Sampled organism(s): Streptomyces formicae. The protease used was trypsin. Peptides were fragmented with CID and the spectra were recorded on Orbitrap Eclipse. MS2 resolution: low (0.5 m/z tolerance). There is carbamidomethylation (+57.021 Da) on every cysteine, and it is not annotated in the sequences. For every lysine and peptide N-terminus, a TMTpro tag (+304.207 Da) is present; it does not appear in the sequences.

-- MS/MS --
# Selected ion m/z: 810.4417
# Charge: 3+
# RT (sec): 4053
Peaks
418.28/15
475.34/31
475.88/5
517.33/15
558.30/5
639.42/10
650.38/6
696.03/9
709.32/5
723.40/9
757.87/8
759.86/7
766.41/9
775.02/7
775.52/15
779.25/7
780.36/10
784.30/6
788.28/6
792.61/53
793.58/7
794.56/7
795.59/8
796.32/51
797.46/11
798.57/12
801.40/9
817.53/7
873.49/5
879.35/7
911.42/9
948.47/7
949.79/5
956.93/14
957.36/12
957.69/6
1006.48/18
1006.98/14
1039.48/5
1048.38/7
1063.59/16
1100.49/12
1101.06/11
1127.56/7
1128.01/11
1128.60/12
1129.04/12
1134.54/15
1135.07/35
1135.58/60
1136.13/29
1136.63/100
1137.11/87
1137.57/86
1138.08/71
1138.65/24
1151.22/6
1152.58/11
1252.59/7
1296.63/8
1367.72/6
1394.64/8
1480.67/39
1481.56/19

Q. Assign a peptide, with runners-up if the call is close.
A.
1) LVKPSGSLQDSCSWTR (confidence 99%)

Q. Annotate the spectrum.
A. 796.32 = y6, 1480.67 = y13, 475.34 = b3^2+, 1481.56 = y13 M+1, 1006.48 = y15^2+, 517.33 = b2, 418.28 = b1, 956.93 = y14^2+, 1128.60 = b15^2+, 1152.58 = y9, 797.46 = y6 M+1, 639.42 = b7^2+, 911.42 = y7, 696.03 = b8^2+, 1296.63 = y11, 779.25 = y6-NH3, 759.86 = b9^2+, 817.53 = b10^2+, 709.32 = y5, 1039.48 = y8, 949.79 = b3